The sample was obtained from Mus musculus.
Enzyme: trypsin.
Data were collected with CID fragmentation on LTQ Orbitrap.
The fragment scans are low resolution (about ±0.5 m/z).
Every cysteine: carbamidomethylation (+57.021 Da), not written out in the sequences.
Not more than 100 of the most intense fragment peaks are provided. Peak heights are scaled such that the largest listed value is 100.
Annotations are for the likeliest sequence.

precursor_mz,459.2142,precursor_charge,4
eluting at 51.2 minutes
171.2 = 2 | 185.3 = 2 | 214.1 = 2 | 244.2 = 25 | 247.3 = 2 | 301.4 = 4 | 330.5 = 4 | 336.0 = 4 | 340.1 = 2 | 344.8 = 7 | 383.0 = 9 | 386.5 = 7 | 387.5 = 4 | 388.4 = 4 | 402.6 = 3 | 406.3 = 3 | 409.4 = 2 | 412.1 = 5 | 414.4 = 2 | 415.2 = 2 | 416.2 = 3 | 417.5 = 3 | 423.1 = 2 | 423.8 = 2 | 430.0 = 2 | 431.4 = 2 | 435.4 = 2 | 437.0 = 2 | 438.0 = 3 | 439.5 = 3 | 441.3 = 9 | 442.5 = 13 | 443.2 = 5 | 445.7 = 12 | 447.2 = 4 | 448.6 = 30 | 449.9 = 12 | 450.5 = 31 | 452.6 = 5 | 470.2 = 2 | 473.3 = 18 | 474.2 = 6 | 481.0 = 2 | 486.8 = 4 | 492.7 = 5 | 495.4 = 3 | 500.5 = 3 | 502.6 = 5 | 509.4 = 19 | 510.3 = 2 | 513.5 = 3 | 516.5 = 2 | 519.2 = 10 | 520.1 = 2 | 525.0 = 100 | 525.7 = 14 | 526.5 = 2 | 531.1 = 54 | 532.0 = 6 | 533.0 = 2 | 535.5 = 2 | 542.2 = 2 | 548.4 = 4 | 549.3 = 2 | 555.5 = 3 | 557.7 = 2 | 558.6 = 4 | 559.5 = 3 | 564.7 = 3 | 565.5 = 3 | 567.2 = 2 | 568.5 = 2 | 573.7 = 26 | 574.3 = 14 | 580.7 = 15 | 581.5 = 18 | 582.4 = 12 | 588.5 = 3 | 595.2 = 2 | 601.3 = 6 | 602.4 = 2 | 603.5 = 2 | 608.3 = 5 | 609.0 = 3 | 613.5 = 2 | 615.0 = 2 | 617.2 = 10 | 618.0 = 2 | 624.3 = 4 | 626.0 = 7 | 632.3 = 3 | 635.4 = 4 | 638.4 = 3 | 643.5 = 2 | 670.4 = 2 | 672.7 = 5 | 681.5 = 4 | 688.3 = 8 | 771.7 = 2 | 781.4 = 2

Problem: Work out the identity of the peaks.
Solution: y2 +PK (244.2) | y4 +ND (473.3) | y5 +Q (601.3) | y6 +S (688.3) | b7^2 (509.4) | b8^2 +E (573.7) | b8^3 (383.0) | b12^3 (531.1) | y4+i (474.2) | y5+i (602.4)

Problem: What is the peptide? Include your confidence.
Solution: HFHYWFVESQNDPK [90%]

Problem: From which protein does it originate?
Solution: Lysosomal protective protein (Ctsa, P16675), residues 56 to 69.